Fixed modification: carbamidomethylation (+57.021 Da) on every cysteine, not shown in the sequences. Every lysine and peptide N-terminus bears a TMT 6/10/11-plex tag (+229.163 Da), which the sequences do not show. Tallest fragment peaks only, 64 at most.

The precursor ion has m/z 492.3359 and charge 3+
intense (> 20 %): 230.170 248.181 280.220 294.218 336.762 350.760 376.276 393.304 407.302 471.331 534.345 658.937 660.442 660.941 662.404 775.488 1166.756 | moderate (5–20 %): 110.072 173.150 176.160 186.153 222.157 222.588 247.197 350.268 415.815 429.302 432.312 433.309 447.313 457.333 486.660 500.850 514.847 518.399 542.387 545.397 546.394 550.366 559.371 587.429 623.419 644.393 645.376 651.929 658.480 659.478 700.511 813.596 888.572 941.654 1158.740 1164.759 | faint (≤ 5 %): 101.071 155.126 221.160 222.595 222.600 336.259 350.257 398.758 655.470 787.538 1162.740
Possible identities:
#1 KIIQSAK, probability 99%
Modified residues: only the fixed ones; Formula: C59[13C]12H126N13[15N]3O16; Mass error: +0.5 ppm; Explained intensity: 45%; Backbone bonds with an ion: 6 of 6; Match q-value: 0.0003; Neutral mass: 1473.986 Da
Assigned peaks:
101.07,Imm-Q
230.17,cleaved tag
294.22,b1^2
350.76,b2^2
376.28,y1
407.30,b3^2
429.30,y2-18
447.31,y2
471.33,b4^2
486.66,prec-17^3
514.85,b5^2
534.35,y3
550.37,b6^2
587.43,b1
644.39,y4-18
645.38,y4-17
662.40,y4
700.51,b2
775.49,y5
813.60,b3
888.57,y6
941.65,b4

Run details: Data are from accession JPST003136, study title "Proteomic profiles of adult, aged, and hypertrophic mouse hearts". The sample under study is from Mus musculus. Experimental condition: strain: C57BL/6J; material: heart left ventricle. Cleavage enzyme: trypsin. The instrument was Q Exactive, and the fragmentation method was HCD.